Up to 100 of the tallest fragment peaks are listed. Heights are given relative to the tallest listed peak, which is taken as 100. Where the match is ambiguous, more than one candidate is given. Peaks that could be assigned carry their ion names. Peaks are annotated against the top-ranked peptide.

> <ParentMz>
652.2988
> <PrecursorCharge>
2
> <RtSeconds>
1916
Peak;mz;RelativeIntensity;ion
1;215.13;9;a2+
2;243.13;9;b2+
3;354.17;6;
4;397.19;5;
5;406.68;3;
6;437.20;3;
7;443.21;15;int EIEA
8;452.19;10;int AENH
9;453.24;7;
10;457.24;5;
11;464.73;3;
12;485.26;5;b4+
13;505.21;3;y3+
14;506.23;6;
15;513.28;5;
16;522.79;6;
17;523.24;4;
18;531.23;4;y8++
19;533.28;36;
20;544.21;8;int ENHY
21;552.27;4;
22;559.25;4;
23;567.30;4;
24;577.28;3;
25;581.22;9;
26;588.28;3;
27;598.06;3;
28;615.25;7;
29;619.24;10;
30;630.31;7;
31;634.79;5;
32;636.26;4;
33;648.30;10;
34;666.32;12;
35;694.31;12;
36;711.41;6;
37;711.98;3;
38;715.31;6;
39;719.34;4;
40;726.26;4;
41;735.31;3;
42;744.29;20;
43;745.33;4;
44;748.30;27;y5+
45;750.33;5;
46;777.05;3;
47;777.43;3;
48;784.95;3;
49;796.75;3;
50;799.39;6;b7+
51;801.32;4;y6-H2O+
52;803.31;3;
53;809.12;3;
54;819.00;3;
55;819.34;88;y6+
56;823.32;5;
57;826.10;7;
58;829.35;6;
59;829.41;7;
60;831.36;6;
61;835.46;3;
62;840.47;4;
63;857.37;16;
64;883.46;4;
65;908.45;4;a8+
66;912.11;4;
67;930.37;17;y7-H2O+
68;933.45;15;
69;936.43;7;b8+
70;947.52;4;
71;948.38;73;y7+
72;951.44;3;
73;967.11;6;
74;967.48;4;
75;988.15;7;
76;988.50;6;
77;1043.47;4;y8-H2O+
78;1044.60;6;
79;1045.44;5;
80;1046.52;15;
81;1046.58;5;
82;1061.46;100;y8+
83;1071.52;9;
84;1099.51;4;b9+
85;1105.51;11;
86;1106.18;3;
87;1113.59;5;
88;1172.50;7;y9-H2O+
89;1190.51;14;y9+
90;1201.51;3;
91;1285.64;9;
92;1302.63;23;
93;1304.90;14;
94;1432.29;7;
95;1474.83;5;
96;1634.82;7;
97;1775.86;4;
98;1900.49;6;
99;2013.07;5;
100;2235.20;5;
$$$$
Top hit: LEIEAENHYW (prob. 99%)
Calculated monoisotopic mass: 1302.5881 Da
Intensity explained: 45%
Backbone bonds with an ion: 8 of 9
Protein: Large ribosomal subunit protein mL63 (MRPL57, Q9BQC6)
Residues: 39-48
Measured neutral mass: 1302.583 Da
Residues the ladder does not order: E6-N7

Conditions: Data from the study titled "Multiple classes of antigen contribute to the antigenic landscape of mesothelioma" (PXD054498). The biological source of the sample is Homo sapiens. Experimental condition: material: pleural effusion cells; clinical group: epithelioid malignant pleural mesothelioma; extract: HLA class I peptides (W6/32 immunoprecipitation). Peptides analyzed as is, no protease digest. MS used: Bruker Daltonics timsTOF series.